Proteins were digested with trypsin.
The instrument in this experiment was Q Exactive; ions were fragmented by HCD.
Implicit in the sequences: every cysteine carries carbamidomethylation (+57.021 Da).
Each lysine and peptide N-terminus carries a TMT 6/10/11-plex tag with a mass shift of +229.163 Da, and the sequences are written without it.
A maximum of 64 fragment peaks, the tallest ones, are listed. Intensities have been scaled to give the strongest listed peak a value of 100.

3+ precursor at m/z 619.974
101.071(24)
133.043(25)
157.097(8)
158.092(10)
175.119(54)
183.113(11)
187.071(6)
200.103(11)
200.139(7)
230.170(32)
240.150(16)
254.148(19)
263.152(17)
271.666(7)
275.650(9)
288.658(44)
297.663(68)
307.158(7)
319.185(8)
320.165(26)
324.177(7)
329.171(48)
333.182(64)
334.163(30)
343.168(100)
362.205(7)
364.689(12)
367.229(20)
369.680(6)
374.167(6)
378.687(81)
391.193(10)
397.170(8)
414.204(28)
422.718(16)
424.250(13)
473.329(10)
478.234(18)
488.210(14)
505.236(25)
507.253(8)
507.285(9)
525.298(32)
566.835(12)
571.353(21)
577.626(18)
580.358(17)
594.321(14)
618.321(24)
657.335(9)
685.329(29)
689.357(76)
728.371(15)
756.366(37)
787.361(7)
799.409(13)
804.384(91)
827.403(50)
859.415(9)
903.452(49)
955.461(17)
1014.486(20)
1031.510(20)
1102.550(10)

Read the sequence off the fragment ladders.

Neutral precursor mass: 1856.900 Da, from m/z 619.974 at charge 3+.

Reading from the C-terminal end, the y series starts at water plus a proton (19.018):
y1 175.119: +156.101 = R
y3 391.193: +216.074 = a gap that could be D + T, or E + S
y4 505.236: +114.043 = N
y5 618.321: +113.085 = L/I
y6 689.357: +71.036 = A
y7 804.384: +115.027 = D
y8 903.452: +99.068 = V
y9 1031.510: +128.058 = Q
y10 1102.550: +71.040 = A
The last y ion falls 755.36 short of MH+, which corresponds to an unread stretch

For the b series, read from the N-terminus and start from a proton (1.007):
b1 367.229: +366.222 = H with the terminal +229.16
b2 424.250: +57.021 = G
b3 525.298: +101.048 = T
b4 685.329: +160.031 = C(+57.02)
b5 756.366: +71.037 = A
b6 827.403: +71.037 = A
b7 955.461: +128.058 = Q

Putting the steps together: HGTCAAQVDALN[216.074 Da]R. This is not a full sequence. L is written for L/I.

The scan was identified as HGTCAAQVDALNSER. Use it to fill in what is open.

- SE: calculated 216.075, observed 216.074
Total: 1856.900 Da calculated, 1856.900 Da from the precursor.

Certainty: 99%
Peak identities: immonium Q 101.071 | immonium C(cam) 133.043 | y1-NH3 158.092 | y1 175.119 | internal-DA 187.071 | internal-AQ 200.103 | tag ion 230.170 | b3-H2O++ 254.148 | b3++ 263.152 | b4-H2O++ 334.163 | b4++ 343.168 | b1 367.229 | b5-H2O++ 369.680 | y3-NH3 374.167 | b5++ 378.687 | y3 391.193 | b6++ 414.204 | b2 424.250 | b7++ 478.234 | y4-NH3 488.210 | y4 505.236 | y9-H2O++ 507.253 | b3-H2O 507.285 | b3 525.298 | y5 618.321 | a4 657.335 | b4 685.329 | y6 689.357 | a5 728.371 | b5 756.366 | y7-NH3 787.361 | a6 799.409 | y7 804.384 | b6 827.403 | y8 903.452 | b7 955.461 | y9-NH3 1014.486 | y9 1031.510 | y10 1102.550